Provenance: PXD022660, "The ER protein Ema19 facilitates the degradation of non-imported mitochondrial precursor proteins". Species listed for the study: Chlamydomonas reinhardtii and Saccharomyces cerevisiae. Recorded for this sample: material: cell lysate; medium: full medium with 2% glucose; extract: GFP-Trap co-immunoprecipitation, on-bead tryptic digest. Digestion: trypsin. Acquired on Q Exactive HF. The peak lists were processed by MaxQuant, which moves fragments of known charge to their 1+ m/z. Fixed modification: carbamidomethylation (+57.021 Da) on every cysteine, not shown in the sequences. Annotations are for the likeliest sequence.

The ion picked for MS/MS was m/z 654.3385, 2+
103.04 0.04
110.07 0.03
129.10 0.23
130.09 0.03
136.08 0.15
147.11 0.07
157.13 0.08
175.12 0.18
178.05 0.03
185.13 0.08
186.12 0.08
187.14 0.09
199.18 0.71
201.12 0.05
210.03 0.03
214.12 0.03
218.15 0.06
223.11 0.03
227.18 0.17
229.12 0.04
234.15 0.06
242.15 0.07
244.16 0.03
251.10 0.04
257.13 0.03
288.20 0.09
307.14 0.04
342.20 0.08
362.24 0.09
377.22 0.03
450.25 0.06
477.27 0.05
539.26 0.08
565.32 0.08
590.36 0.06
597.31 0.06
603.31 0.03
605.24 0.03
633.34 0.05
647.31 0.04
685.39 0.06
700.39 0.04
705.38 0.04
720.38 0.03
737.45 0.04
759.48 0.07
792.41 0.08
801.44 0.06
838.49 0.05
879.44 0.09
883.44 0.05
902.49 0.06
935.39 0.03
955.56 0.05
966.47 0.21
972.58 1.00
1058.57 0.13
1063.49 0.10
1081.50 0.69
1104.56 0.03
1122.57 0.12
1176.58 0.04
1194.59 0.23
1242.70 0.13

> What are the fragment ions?
147.11 -> y1+, 234.15 -> y2+, 362.24 -> y3+, 477.27 -> y4+, 705.38 -> y6+, 792.41 -> y7+, 879.44 -> y8+, 966.47 -> y9+, 1081.50 -> y10+, 1194.59 -> y11+, 227.18 -> b2+, 342.20 -> b3+, 129.10 -> y1-H2O+, 130.09 -> y1-NH3+, 1063.49 -> y10-H2O+, 1176.58 -> y11-H2O+, 199.18 -> a2+, 201.12 -> internal ID-CO, 229.12 -> internal ID

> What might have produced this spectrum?
IIDSSSDLDKSK (confident)

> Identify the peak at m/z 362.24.
Assignment for m/z 362.24: y3+, i.e. the last 3 residues (KSK), charge 1+.